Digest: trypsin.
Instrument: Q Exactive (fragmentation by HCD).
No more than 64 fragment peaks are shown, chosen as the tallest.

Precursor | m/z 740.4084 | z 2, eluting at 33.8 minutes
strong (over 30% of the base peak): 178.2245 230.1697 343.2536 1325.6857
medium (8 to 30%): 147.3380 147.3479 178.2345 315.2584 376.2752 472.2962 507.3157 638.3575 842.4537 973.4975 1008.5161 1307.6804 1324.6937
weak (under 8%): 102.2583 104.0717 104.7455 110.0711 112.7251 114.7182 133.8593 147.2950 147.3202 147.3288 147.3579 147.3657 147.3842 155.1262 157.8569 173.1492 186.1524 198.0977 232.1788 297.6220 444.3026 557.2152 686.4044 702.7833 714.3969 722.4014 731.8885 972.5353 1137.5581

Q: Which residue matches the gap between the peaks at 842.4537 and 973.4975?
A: A residue mass of 131.0405, that of methionine (M), matches the observed gap of 131.0438.

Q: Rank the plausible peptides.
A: [+229.1629]-LENQQMMK[+229.1629] [very strong]

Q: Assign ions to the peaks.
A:
m/z 376.2752: y1
m/z 507.3157: y2
m/z 638.3575: y3
m/z 1008.5161: y6
m/z 1137.5581: y7
m/z 343.2536: b1
m/z 472.2962: b2
m/z 714.3969: b4
m/z 842.4537: b5
m/z 973.4975: b6
m/z 315.2584: a1
m/z 444.3026: a2
m/z 686.4044: a4
m/z 731.8885: precursor-17(2+)
m/z 230.1697: tag ion

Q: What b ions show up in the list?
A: b1, b2, b4, b5 and b6.

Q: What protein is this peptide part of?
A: Kinesin-like protein (Kif3b, A0ABK0LAF7), residues 620 to 627.